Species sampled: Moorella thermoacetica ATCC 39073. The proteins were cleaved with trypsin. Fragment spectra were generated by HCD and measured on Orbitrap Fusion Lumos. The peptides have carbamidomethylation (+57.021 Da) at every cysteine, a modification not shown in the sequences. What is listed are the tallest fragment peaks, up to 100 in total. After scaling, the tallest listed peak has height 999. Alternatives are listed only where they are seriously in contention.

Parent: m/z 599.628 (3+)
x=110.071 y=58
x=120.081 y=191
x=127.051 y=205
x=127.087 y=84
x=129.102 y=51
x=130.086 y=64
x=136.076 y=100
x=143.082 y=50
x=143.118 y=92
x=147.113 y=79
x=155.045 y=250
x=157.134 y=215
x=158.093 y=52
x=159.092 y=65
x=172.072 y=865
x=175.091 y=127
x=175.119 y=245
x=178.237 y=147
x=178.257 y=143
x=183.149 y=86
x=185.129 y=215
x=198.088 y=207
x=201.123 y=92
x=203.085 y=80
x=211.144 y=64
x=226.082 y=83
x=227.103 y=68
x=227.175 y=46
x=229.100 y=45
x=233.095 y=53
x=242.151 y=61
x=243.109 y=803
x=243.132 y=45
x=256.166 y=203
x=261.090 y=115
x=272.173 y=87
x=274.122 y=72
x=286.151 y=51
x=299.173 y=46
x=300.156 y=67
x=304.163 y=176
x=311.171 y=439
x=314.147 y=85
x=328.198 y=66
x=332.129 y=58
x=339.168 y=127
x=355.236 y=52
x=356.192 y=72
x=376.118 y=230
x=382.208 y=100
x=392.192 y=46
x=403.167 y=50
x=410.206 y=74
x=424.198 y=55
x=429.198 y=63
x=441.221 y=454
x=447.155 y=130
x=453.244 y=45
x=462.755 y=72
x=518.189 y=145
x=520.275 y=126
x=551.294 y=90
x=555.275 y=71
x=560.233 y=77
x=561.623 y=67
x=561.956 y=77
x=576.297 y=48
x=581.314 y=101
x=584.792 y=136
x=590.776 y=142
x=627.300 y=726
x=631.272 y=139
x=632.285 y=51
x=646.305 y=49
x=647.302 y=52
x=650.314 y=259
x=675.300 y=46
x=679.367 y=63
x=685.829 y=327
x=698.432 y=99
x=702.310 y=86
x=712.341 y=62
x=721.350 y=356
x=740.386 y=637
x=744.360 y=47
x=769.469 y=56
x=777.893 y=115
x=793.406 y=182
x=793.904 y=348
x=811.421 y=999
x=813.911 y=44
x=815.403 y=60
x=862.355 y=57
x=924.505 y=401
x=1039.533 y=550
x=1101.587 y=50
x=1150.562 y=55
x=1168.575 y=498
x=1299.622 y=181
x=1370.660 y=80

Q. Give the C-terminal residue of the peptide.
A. R (arginine).

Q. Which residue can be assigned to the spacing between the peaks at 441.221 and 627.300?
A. Between the peaks lies a gap of 186.079, matching tryptophan (W), for which the residue mass is 186.079.

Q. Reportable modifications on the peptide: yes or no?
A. The answer is no.

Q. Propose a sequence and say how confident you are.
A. GNALAAMEDIALWHER (0.99)

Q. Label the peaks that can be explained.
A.
811.421,y6
172.072,b2
243.109,b3
627.300,y4
740.386,y5
1039.533,y8
1168.575,y9
441.221,y3
924.505,y7
721.350,y12++
685.829,y11++
650.314,y10++
155.045,b2-NH3
175.119,y1
376.118,int. MED
157.134,int. AL-CO
185.129,int. AL
256.166,int. ALA
793.406,y6-H2O
1299.622,y10
304.163,y2
584.792,y9++
447.155,int. AMED
175.091,int. AM-CO
339.168,b4-NH3
520.275,y8++
777.893,y13++
261.090,int. ME
226.082,b3-NH3
203.085,int. AM
1370.660,y11
410.206,b5-NH3
462.755,y7++
274.122,int. AAM
356.192,b4
300.156,int. DIA
328.198,a4
159.092,imm W
429.198,int. EDIA
712.341,y12-H2O++
110.071,imm H
332.129,int. AME
1150.562,y9-H2O
424.198,y3-NH3
233.095,int. ME-CO
158.093,y1-NH3
286.151,y2-H2O
143.082,int. AA
403.167,int. AAME
299.173,int. NAL

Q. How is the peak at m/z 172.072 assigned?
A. The ion b2 accounts for m/z 172.072: the first 2 residues (GN), charge 1+.

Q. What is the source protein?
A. Adenylosuccinate lyase (Moth_2052, Q2RGU1), residues 286 to 301; number of other genes with the same peptide: 1.

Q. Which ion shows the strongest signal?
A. You are looking at y6 at m/z 811.421, which corresponds to the last 6 residues (ALWHER), charge 1+.